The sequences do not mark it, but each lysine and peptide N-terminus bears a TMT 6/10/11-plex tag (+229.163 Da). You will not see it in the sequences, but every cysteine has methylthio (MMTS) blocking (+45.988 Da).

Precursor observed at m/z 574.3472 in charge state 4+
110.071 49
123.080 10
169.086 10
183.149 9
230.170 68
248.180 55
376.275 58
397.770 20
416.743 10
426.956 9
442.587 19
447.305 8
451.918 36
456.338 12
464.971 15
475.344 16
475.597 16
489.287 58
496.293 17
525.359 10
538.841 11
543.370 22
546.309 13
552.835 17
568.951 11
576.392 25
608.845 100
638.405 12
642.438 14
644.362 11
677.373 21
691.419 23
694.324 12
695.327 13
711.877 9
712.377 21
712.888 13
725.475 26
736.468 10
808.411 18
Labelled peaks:
mz,ion
230.170,whole tag
376.275,y1
456.338,b2
475.344,y2
525.359,b3-H2O
543.370,b3
576.392,y3
638.405,y7^2
642.438,b4
691.419,y4
725.475,b5-H3PO4
736.468,y9^2
Possible peptides:
1. IISVT[Phospho]PVKNIDTVK | firm, 99%
Modifications: phosphorylation on T5
Calculated monoisotopic mass: 2293.3631 Da
Matched intensity: 33%
Backbone bonds with an ion: 9 of 13
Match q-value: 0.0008
Source protein: Sister chromatid cohesion protein PDS5 homolog A (Pds5a, Q6A026)
Residues: 1203-1216
Species: Mus musculus
Neutral mass: 2293.360 Da

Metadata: The sample is from Mus musculus. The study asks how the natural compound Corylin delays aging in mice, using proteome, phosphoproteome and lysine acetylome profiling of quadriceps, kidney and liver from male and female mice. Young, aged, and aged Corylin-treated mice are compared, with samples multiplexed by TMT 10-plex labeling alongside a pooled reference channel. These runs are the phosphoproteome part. Sample conditions: strain: C57BL/6J; material: quadriceps muscle; extract: TiO2 phosphopeptide enrichment (acetyl-lysine flow-through); sex: male; mixed groups: young, aged, aged + Corylin, pooled reference. Proteins were cut into peptides with trypsin. The peptides were measured on Orbitrap Fusion Lumos.